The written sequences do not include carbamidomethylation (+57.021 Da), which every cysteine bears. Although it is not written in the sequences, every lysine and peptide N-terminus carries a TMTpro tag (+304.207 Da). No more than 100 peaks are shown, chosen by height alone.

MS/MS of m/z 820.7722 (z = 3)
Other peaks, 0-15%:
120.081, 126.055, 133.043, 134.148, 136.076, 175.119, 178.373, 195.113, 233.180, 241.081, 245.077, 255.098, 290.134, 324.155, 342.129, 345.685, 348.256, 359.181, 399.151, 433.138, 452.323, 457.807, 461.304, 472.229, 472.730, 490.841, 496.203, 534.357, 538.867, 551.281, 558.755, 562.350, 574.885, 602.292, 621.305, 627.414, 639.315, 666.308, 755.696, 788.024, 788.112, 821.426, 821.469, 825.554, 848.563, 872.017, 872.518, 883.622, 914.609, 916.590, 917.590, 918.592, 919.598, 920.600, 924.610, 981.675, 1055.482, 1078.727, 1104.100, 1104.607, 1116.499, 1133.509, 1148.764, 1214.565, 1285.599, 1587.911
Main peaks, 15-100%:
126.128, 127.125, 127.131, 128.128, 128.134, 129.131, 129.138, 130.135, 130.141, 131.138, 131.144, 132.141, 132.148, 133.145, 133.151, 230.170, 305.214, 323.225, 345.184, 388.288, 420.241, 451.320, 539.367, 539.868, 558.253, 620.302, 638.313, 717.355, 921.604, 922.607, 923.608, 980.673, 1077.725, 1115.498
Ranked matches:
1. DMS(+79.97)PPEGDVAPPKK (prob. 99%)
Calculated monoisotopic mass: 2459.2953 Da; Error: -0.2 ppm; Bond coverage: 8 of 13; Taxon: Mus musculus; Neutral mass: 2459.295 Da
Interpreted peaks:
127.131: reporter
129.131: reporter
133.151: reporter
128.128: reporter
126.128: reporter
129.138: reporter
130.135: reporter
131.138: reporter
128.134: reporter
132.141: reporter
620.302: b3-H3PO4
130.141: reporter
132.148: reporter
539.367: y4 2+
131.144: reporter
133.145: reporter
127.125: reporter
1077.725: y4
420.241: b1
305.214: tag ion
451.320: y1
539.868: y4 2+ isotope
1115.498: b8-H3PO4
980.673: y3
717.355: b4-H3PO4
1078.727: y4 isotope
621.305: b3-H3PO4 isotope
134.148: reporter
496.203: int(PPEGD)
872.017: y11 2+
1285.599: b10-H3PO4
399.151: int(PEGD)
551.281: b2
981.675: y3 isotope
490.841: y3 2+
1148.764: y5
1116.499: b8-H3PO4 isotope
627.414: int(PPK)
574.885: y5 2+
788.112: precursor-H3PO4 3+
452.323: y1 isotope
1214.565: b9-H3PO4
883.622: y2
872.518: y11 2+ isotope
324.155: int(PPE)

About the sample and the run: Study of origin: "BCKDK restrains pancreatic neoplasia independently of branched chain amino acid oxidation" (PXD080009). The sample analysed here came from Mus musculus. Conditions of this sample: material: pancreas tissue; extract: phosphopeptide enrichment (Fe-NTA). The peptides come from proteins digested with trypsin. Spectra were acquired by HCD fragmentation; the instrument was Orbitrap Fusion Lumos.